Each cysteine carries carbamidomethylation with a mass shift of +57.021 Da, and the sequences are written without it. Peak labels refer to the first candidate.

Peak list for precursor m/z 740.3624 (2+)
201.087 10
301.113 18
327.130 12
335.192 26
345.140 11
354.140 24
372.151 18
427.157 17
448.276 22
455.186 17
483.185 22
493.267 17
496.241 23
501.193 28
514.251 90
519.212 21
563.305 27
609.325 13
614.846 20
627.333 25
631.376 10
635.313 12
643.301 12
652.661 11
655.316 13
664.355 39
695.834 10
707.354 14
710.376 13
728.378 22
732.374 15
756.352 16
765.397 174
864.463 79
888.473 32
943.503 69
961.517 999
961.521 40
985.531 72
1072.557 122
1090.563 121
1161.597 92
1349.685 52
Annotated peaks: {"301.113": "b4-H2O", "335.192": "y3", "345.140": "internal GSAE", "372.151": "b5-H2O", "448.276": "y4", "501.193": "b6-H2O", "514.251": "internal PVTTD", "563.305": "y5", "627.333": "internal PVTTDI", "664.355": "y6", "765.397": "y7", "864.463": "y8", "943.503": "y9-H2O", "961.521": "y9", "1072.557": "y10-H2O", "1090.563": "y10", "1161.597": "y11"}
Sequence: SSGSAEPVTTDITSK (prob. 99%)
Elemental formula: C60H102N16O27 | Cleavages seen: 9 of 14 | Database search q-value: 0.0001 | Protein: Alpha-1,4 glucan phosphorylase (PHOA, Q2VA40) | Protein positions: 50-64 | Neutral mass: 1478.710 Da

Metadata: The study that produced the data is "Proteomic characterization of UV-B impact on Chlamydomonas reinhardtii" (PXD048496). The sample material stems from Chlamydomonas reinhardtii. Experimental condition: material: cells, membrane-enriched pellet; treatment: control (UV-B blocked); time: 16 h; medium: High Salt Medium. The protein sample was treated with trypsin for digestion. Instrument | Q Exactive HF.